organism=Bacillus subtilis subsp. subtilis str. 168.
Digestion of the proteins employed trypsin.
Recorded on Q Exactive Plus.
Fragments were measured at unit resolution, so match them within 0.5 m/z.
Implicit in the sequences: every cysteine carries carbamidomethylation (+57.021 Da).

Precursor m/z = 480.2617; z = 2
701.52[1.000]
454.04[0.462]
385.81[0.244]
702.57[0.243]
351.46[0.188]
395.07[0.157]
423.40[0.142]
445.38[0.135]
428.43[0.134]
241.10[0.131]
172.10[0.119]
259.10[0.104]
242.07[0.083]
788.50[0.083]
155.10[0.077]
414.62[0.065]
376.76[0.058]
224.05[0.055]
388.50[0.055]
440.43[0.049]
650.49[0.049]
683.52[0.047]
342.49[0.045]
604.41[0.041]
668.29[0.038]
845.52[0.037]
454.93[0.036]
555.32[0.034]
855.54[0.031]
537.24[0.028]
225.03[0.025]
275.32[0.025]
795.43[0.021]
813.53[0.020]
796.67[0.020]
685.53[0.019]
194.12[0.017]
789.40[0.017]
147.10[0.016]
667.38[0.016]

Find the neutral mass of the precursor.
In daltons, 958.509, from (m/z − 1.00728) × 2.

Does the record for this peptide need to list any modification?
Modifications to report: none.

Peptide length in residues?
9 residues in total.

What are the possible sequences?
NGSPSEIKK, 99%

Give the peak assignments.
y1 147.10
b2-NH3 155.10
b2 172.10
b3-H2O 241.10
b3 259.10
y2 275.32
y6^2+ 351.46
y7-H2O^2+ 385.81
y3 388.50
y7^2+ 395.07
y8^2+ 423.40
b6-NH3 555.32
y5 604.41
b7-H2O 667.38
b7-NH3 668.29
y6-H2O 683.52
y6 701.52
y6 isotope 702.57
y7 788.50
y7 isotope 789.40
b8-H2O 795.43
b8 813.53
y8 845.52

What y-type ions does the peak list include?
y1, y2, y3, y5, y6, y7 and y8.

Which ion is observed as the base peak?
mz=701.52; ion=y6; description=the last 6 residues (PSEIKK), charge 1+